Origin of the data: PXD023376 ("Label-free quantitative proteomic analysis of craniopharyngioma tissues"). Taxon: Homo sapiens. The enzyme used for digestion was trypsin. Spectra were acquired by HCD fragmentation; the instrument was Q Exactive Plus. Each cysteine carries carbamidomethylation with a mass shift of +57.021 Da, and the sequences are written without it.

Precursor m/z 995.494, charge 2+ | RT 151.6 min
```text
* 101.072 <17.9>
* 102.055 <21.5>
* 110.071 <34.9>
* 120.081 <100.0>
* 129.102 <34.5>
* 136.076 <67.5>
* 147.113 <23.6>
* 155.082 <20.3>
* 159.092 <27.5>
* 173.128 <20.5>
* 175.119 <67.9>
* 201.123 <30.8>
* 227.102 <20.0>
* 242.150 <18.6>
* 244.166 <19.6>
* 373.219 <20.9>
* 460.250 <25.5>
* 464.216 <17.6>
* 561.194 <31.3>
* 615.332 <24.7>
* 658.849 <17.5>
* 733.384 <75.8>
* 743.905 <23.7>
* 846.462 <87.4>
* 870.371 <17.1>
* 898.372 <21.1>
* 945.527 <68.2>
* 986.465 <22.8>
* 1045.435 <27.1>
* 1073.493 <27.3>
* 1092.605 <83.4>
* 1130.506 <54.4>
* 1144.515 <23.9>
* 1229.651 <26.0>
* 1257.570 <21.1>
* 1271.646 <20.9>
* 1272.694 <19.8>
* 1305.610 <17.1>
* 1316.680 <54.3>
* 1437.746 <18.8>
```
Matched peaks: {"175.119": "y1", "373.219": "y3", "460.250": "y4", "733.384": "y7", "846.462": "y8", "945.527": "y9", "1092.605": "y10", "1229.651": "y11", "615.332": "y11++", "1316.680": "y12", "658.849": "y12++", "743.905": "y14++", "561.194": "b5", "898.372": "b8", "1045.435": "b9", "1144.515": "b10", "1257.570": "b11", "870.371": "a8", "986.465": "precursor-H2O++", "173.128": "int LS-CO", "201.123": "int LS", "101.072": "Q immonium", "110.071": "H immonium", "120.081": "F immonium", "136.076": "Y immonium"}
Best hit: (-17.03)-QYNDGLSHFVISSVSPTR
Confidence in the match: fairly confident
Next best: none in contention
Modifications: cyclisation to pyroglutamate on the N-terminus | Formula: C88H132N24O29 | Calculated mass: 1988.9592 Da | Intensity explained: 74% | Cleavages seen: 11 of 17